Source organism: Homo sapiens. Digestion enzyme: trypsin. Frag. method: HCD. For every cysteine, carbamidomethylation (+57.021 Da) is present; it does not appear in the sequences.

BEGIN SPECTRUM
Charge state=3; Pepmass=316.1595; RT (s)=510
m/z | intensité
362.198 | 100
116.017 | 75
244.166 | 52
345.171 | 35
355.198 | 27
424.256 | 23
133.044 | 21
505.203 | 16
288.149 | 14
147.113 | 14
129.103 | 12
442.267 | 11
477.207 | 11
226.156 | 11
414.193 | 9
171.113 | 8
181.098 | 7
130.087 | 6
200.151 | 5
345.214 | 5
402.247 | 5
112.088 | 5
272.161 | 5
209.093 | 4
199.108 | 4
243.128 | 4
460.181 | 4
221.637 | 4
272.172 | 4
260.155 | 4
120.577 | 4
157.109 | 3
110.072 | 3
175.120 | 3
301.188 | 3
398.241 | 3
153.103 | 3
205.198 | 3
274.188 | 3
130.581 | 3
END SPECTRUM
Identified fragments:
147.11 → y1
244.17 → y2
345.21 → y3
442.27 → y4
221.64 → y4 2+
288.15 → b2
345.17 → b3
505.20 → b4
129.10 → y1-H2O
130.09 → y1-NH3
226.16 → y2-H2O
424.26 → y4-H2O
260.16 → a2
477.21 → a4
112.09 → imm(R-NH3)
133.04 → imm(C(cam))
Peptide: RMGCPTPK (almost certain)
Explained intensity: 46% | Backbone bonds with an ion: 6 of 7 | Protein's organism: Homo sapiens | Measured neutral mass: 945.457 Da | Residues the ladder does not order: R1-M2